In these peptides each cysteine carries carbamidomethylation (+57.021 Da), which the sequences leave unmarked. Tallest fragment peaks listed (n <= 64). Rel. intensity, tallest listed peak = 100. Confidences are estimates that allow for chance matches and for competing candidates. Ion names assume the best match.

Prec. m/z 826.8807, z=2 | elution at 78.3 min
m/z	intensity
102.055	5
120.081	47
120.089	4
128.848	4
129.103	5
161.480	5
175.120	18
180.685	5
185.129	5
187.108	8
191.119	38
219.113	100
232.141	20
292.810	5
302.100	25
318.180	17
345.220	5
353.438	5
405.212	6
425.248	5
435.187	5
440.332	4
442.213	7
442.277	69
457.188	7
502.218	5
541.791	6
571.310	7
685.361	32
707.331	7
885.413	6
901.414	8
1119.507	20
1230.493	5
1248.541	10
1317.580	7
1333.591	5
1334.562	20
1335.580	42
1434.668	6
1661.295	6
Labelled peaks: 102.055 E immonium; 120.081 F immonium; 175.120 y1; 187.108 int VS; 191.119 a2; 219.113 b2; 232.141 y2; 318.180 b3; 345.220 y3; 405.212 b4; 425.248 y4-NH3; 442.277 y4; 571.310 y5; 685.361 y6; 885.413 y7-H2O; 1119.507 y9; 1248.541 y10; 1317.580 y11-H2O; 1335.580 y11; 1434.668 y12
ID: FAVSEDTW[Dioxidation]NEPLGR
Posterior probability: 85%
Monoisotopic mass: 1651.7478 Da | Intensity explained: 76% | Bond coverage: 10 of 13 | Measured neutral mass: 1651.747 Da

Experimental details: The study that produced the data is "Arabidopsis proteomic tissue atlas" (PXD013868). Species: Arabidopsis thaliana. Recorded for this sample: strain: Columbia-0; genotype: wild type. The peptides come from proteins digested with trypsin. How were the spectra acquired? On Q Exactive HF, using HCD.